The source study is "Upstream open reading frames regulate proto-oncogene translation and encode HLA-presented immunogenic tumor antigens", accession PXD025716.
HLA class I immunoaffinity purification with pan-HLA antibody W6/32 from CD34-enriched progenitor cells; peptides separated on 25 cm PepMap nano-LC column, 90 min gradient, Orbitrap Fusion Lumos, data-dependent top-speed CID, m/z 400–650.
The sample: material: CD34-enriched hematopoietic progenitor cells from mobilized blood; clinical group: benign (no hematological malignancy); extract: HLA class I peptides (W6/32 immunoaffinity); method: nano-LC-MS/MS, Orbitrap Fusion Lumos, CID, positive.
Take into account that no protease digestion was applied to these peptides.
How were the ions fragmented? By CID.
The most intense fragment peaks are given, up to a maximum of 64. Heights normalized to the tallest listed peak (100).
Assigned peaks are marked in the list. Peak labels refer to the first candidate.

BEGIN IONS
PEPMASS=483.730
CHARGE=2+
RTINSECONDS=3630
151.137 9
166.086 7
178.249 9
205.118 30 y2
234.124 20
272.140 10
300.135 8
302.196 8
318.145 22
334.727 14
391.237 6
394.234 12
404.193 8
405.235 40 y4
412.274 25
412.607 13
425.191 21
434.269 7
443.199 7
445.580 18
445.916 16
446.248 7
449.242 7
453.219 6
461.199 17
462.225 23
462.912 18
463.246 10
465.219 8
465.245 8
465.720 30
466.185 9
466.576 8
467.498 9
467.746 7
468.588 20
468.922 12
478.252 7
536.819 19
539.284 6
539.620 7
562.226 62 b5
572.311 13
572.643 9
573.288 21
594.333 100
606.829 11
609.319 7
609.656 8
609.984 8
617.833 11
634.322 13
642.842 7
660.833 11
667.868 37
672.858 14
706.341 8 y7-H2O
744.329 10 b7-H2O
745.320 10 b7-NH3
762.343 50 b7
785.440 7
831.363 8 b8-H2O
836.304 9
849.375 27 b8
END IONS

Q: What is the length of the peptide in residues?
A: The peptide has 9 residues.

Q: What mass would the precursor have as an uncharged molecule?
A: 965.445 Da, obtained as 2 × (m/z − 1.00728).

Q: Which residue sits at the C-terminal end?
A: V, valine.

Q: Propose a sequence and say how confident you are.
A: {"NQGDFSLSV": "99%"}